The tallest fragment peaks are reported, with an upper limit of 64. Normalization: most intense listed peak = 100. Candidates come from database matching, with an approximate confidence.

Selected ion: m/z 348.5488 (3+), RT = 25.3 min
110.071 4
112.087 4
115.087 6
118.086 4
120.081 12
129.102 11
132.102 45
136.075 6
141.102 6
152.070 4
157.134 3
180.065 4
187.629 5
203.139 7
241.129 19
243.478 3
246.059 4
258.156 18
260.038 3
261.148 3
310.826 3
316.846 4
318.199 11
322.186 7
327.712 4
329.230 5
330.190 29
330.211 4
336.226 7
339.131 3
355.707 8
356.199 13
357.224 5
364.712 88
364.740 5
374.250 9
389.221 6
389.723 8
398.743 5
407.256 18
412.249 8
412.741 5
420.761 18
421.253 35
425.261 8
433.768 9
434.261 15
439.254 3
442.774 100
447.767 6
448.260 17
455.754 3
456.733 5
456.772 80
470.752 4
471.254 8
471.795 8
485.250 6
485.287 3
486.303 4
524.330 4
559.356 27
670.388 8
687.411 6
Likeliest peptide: TRVQSRLAL
ID confidence: very strong
Molecular formula: C44H82N16O13
Monoisotopic mass: 1042.6247 Da
Matched intensity: 52%
Protein: THO complex subunit 5 (THOC5, Q13769)
Taxon: Homo sapiens
Neutral mass: 1042.625 Da
Residues the ladder does not order: S5-R6
Fragment matches:
imm R-NH3: 112.087
y1+: 132.102
y2+: 203.139
b2-NH3+: 241.129
b2+: 258.156
a3+: 329.230
b6-H2O++: 355.707
b6-NH3++: 356.199
b3+: 357.224
b6++: 364.712
b7-H2O++: 412.249
b7-NH3++: 412.741
b7++: 421.253
b8-H2O++: 447.767
b8-NH3++: 448.260
b8++: 456.772
y8++: 471.795
b4+: 485.287
y5+: 559.356
y6-NH3+: 670.388
y6+: 687.411

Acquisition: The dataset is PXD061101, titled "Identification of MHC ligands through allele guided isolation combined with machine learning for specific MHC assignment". The sample analysed here came from Homo sapiens. W6/32 immunoprecipitation of MHC class I from CHAPS lysates, TFA elution, split onto C18 Sep-Pak with 5/20/35/50% ACN or sequential elution, C18 desalting; nanoLC (EASY-nLC 1200, C18-AQ, 44 min) on Orbitrap Exploris 480 / Q Exactive, DDA. Recorded for this sample: strain: LP-1; material: cell line MHC class I immunopeptides; extract: sequential acetonitrile elution (mix). The peptides were measured without protease digestion. How were the ions fragmented? By HCD.